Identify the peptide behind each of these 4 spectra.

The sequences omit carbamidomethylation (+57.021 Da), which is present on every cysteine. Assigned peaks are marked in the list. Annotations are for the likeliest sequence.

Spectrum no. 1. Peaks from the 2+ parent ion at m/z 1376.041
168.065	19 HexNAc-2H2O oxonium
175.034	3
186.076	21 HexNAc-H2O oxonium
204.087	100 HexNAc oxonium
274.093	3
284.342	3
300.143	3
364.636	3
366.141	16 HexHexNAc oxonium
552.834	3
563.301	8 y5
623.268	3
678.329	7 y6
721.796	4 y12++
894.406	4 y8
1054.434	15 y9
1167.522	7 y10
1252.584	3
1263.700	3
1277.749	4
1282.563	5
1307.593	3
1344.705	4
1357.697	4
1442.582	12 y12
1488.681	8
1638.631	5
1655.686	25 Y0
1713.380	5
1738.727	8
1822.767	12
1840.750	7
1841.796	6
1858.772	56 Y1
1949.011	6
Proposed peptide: N[+1095.3966]VCDICTDDLMGSR [probable]
Cleavages seen: 6 of 13
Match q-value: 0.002

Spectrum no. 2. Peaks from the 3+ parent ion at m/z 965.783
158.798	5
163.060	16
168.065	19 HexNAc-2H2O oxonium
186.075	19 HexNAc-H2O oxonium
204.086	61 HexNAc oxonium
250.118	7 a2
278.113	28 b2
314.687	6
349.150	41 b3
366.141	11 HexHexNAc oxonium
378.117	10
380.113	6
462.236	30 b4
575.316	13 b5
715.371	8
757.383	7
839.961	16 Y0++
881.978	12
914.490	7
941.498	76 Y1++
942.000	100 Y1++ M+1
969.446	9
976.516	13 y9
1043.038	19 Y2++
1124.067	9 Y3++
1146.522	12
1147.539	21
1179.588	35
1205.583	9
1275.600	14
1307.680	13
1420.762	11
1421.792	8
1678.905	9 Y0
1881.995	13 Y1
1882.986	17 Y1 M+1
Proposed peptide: NYAIIKPIGFN[+1216.4229]ETAK [probable]
Cleavages seen: 5 of 14
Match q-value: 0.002

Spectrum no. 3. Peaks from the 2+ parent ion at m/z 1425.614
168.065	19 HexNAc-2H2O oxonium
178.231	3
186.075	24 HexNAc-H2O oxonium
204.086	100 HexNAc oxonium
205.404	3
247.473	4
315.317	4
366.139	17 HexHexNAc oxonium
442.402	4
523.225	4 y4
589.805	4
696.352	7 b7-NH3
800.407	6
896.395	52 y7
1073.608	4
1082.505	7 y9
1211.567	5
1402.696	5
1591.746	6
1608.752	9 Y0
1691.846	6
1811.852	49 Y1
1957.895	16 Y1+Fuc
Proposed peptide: LVAN[+1241.4545]ESVPFETSCR [probable]
Cleavages seen: 3 of 13
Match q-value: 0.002

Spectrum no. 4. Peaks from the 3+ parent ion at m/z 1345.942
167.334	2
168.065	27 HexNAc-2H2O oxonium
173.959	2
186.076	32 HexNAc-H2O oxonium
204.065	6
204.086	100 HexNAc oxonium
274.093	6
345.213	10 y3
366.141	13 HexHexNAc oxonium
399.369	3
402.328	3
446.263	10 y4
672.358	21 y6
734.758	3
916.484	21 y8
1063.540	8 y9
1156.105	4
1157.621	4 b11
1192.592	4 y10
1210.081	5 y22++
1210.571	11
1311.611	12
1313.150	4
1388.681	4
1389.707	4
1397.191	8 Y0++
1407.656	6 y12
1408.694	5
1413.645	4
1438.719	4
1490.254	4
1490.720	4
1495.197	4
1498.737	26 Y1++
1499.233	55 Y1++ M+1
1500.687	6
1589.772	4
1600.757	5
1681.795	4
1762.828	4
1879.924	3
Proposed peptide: VFKPPSSTEALNDSQEFPFPETPTK carrying about 1241 Da of N-glycan of unsettled composition, taking the precursor as the M+1 isotope peak [probable]

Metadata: Sampled organism(s): Homo sapiens. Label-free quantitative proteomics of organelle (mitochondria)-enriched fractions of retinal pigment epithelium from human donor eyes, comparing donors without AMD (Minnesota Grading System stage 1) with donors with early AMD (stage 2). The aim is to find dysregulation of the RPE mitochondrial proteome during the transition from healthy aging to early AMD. Cleavage enzyme: trypsin. Instrument | Orbitrap Fusion Lumos.